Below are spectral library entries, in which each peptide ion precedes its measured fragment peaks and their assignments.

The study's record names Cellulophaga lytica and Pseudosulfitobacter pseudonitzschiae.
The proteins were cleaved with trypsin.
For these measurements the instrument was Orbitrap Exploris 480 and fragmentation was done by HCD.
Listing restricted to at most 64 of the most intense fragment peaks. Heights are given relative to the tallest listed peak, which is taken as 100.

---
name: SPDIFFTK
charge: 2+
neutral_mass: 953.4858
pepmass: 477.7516
masses: [120.0807, 129.1022, 130.0863, 139.0864, 141.1025, 143.1179, 147.1129, 157.0971, 167.0810, 185.0921, 185.1128, 201.1237, 212.1401, 213.0871, 217.1343, 228.1358, 229.1188, 230.1502, 245.1295, 248.1606, 249.1241, 261.1589, 267.1492, 282.1087, 295.1452, 298.1768, 300.1195, 326.1712, 331.1653, 376.1868, 377.2251, 385.2083, 395.2300, 396.1922, 404.2249, 408.2294, 413.2025, 425.2294, 434.2343, 434.8124, 441.7558, 445.2446, 468.7466, 473.2402, 514.2657, 523.2552, 524.2821, 532.2771, 542.2976, 560.2712, 592.3138, 620.3116, 624.3039, 632.3259, 637.3729, 655.3813, 703.3469, 710.3912, 752.3954, 770.4089, 780.3913, 785.4401, 807.4354, 867.4614]
heights: [12.46, 13.06, 7.79, 1.23, 1.25, 3.28, 17.04, 43.04, 1.37, 23.38, 1.45, 7.51, 1.56, 22.91, 1.29, 1.39, 4.98, 4.14, 1.25, 22.96, 2.56, 3.24, 2.97, 5.06, 4.00, 1.81, 21.69, 7.45, 1.40, 11.62, 1.43, 7.01, 20.81, 2.67, 4.48, 1.33, 5.48, 5.62, 100.00, 1.36, 3.42, 2.28, 4.00, 4.88, 1.25, 2.86, 2.34, 1.90, 36.30, 2.39, 3.02, 2.49, 2.39, 1.18, 1.81, 31.40, 1.67, 2.67, 3.33, 85.16, 2.06, 2.08, 1.63, 10.95]
ann: ["imm(F)", "y1-H2O", "y1-NH3", null, null, null, "y1", "a2", "b2-H2O", "b2", null, "int. DI-CO", null, "int. PD", null, null, "int. DI", "y2-H2O", null, "y2", "int. FT", "int. IF", "int. FF-CO", "b3-H2O", "int. FF", null, "b3", "int. PDI", null, "int. DIF", null, "a4", "y3", "int. FFT", null, "int. IFF", "b4", "y7-H2O^2", "y7^2", null, null, null, "p-H2O^2", "int. PDIF", null, "int. DIFF", "y4-H2O", "a5", "y4", "b5", null, "int. PDIFF", null, null, "y5-H2O", "y5", null, null, "y6-H2O", "y6", null, null, null, "y7"]
Certainty: 99%

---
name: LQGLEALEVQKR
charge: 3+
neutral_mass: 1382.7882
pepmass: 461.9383
masses: [101.0713, 102.0549, 120.0808, 129.1023, 130.0867, 131.1179, 143.1179, 147.1128, 159.0914, 170.0604, 171.1128, 175.1192, 187.1435, 199.1810, 201.0871, 208.0971, 214.1557, 225.1236, 227.1767, 242.1497, 243.1314, 282.1450, 299.1718, 300.1555, 303.2141, 314.1721, 347.6756, 348.1757, 359.0301, 371.1927, 386.7381, 411.1860, 418.2379, 422.2564, 425.7372, 431.2736, 453.7233, 456.2802, 477.7719, 482.2241, 484.2767, 486.7779, 530.3408, 543.3177, 554.3126, 571.3198, 571.8303, 595.3126, 598.2924, 599.2785, 618.3394, 626.8544, 627.3483, 635.8582, 659.3842, 666.3505, 694.3470, 695.3447, 737.3845, 772.4697, 825.4286, 843.5067, 954.5423, 972.5505]
heights: [5.90, 14.77, 12.61, 22.71, 5.91, 55.22, 45.07, 8.78, 13.55, 7.14, 32.01, 19.81, 10.32, 25.85, 7.23, 10.02, 6.59, 19.20, 6.95, 28.93, 9.53, 10.24, 14.69, 22.83, 9.30, 7.92, 6.52, 23.69, 6.29, 18.74, 19.24, 15.39, 17.49, 35.91, 7.48, 31.23, 7.86, 5.85, 32.18, 16.32, 6.10, 37.43, 56.35, 10.64, 7.98, 7.46, 93.26, 7.15, 5.90, 5.83, 6.00, 42.07, 72.22, 17.79, 100.00, 9.70, 12.07, 31.49, 10.90, 66.70, 5.94, 67.43, 7.16, 45.87]
ann: ["imm(Q)", "imm(E)", null, null, null, null, "int. GL-CO", null, null, null, "int. GL", "y1", null, null, "int. EA", null, "a2", "b2-NH3", null, "b2", null, "b3-NH3", "b3", "int. GLE", "y2", "int. LEA", null, null, null, "int. GLEA", "y6^2", null, null, "y7^2", null, "y3", null, null, "y8-H2O^2", null, null, "y8^2", "y4", "y9^2", null, null, "y10^2", "b6-NH3", null, null, null, "y11-H2O^2", "y11-NH3^2", "y11^2", "y5", null, null, null, null, "y6", null, "y7", "y8-H2O", "y8"]
Certainty: 99%

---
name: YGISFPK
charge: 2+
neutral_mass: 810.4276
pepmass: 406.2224
masses: [119.0490, 120.0807, 129.1024, 130.0865, 136.0757, 143.1180, 147.0442, 147.1128, 148.0759, 157.1343, 171.1131, 193.0974, 204.0649, 221.0923, 226.1552, 240.1353, 244.1657, 258.1447, 359.2080, 377.2216, 387.2035, 391.2342, 397.7092, 403.2009, 478.2663, 591.3505, 648.3720]
heights: [3.80, 3.37, 4.57, 1.23, 100.00, 1.11, 8.48, 4.02, 2.15, 1.09, 1.25, 6.10, 1.06, 11.03, 5.31, 2.06, 47.95, 3.59, 1.40, 1.21, 2.11, 8.65, 1.78, 1.10, 21.94, 17.48, 75.29]
ann: [null, "imm(F)", "y1-H2O", "y1-NH3", "imm(Y)", "int. GI-CO", null, "y1", null, null, "int. GI", "a2", null, "b2", "y2-H2O", "int. GIS-H2O", "y2", "int. GIS", null, null, null, "y3", "p-NH3^2", "b4-H2O", "y4", "y5", "y6"]
Certainty: 99%